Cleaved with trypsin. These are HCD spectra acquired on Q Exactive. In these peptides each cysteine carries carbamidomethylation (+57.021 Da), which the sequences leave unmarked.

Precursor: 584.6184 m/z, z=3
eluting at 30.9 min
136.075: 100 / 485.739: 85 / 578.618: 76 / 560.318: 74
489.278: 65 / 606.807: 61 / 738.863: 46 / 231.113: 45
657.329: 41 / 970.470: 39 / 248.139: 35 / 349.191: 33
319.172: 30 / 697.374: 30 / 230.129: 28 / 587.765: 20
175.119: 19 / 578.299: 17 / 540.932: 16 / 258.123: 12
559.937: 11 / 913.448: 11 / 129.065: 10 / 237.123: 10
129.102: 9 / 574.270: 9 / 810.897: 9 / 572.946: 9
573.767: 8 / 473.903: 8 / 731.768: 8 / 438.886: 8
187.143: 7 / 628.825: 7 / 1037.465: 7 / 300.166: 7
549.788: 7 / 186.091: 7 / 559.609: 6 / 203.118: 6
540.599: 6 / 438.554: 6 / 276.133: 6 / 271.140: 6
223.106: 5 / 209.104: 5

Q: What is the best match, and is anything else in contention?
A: QFYTK[GG]GSEHAGIGSR
Certainty: 99%

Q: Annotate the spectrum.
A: 175.119 (y1) | 319.172 (y3) | 489.278 (y5) | 560.318 (y6) | 697.374 (y7) | 349.191 (y7^2) | 913.448 (y9) | 970.470 (y10) | 485.739 (y10^2) | 606.807 (y11^2) | 657.329 (y12^2) | 438.554 (y12^3) | 738.863 (y13^2) | 276.133 (b2) | 258.123 (b2-H2O) | 1037.465 (b8-H2O) | 587.765 (b9-H2O^2) | 248.139 (a2) | 578.618 (parent-H2O^3) | 129.065 (internal AG) | 209.104 (internal HA) | 300.166 (internal K[GG]G) | 136.075 (imm Y) | 438.886 (y12^3 iso1)